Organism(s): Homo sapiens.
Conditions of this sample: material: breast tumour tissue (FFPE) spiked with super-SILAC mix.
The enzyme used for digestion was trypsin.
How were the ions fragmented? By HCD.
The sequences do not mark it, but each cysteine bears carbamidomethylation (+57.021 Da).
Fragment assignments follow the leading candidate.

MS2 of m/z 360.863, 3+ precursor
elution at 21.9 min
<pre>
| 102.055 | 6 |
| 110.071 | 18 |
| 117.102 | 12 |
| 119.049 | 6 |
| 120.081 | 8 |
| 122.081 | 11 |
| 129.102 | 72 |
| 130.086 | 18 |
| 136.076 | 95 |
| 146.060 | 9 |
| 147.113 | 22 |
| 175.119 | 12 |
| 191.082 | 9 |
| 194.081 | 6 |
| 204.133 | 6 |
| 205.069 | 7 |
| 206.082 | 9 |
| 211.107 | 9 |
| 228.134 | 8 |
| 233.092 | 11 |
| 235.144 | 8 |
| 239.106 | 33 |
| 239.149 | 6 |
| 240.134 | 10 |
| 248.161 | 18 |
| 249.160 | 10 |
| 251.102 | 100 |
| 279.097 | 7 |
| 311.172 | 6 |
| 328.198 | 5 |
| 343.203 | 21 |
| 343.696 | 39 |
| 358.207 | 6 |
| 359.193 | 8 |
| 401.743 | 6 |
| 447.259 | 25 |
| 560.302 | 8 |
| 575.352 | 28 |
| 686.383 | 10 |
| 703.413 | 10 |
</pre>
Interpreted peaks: y1-H2O (129.102), y1-NH3 (130.086), Y immonium (136.076), y1 (147.113), internal-VQ (228.134), y2 (248.161), a2 (251.102), b2 (279.097), internal-QKA (328.198), y6-H2O^2 (343.203), y6-NH3^2 (343.696), y3-H2O (358.207), y3-NH3 (359.193), y7^2 (401.743), y4 (447.259), y5 (575.352), y6-NH3 (686.383), y6 (703.413)
Match: DYVQKAQTK (99%)
Modifications: none; Molecular formula: C47H77N13O16; Share of listed intensity explained: 69%; Bonds covered: 6 of 8; Precursor neutral mass: 1079.567 Da; Stretches of unproven order: D1-Y2, A6-Q7